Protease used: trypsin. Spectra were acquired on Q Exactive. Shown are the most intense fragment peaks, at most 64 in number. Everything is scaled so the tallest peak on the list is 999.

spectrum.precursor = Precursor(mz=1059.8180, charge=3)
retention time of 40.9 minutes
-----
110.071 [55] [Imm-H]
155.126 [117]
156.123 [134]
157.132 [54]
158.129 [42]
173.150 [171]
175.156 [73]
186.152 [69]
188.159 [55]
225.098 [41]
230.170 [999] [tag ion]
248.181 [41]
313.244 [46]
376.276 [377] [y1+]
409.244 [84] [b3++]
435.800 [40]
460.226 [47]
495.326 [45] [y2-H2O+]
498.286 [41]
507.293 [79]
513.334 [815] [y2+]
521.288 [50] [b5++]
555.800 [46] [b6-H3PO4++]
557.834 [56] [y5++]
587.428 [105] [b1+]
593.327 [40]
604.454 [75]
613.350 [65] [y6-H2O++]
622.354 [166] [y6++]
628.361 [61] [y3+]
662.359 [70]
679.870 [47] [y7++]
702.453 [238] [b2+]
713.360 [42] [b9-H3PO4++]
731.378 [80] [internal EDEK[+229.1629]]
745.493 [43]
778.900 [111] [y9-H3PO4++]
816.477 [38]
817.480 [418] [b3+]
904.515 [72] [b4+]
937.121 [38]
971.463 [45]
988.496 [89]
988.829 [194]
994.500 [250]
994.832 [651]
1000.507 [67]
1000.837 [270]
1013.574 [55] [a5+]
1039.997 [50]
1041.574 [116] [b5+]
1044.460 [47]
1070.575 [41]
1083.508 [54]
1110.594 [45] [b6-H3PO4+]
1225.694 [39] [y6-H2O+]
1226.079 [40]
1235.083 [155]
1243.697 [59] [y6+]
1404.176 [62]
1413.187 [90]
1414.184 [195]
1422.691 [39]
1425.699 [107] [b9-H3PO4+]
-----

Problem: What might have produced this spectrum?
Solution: [+229.1629]-K[+229.1629]DDSHS[+79.9663]AEDS[+79.9663]EDEK[+229.1629]EDHK[+229.1629]
ID confidence: almost certain, 99%

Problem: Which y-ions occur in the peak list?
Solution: y1, y2, y3, y5, y6 and y7.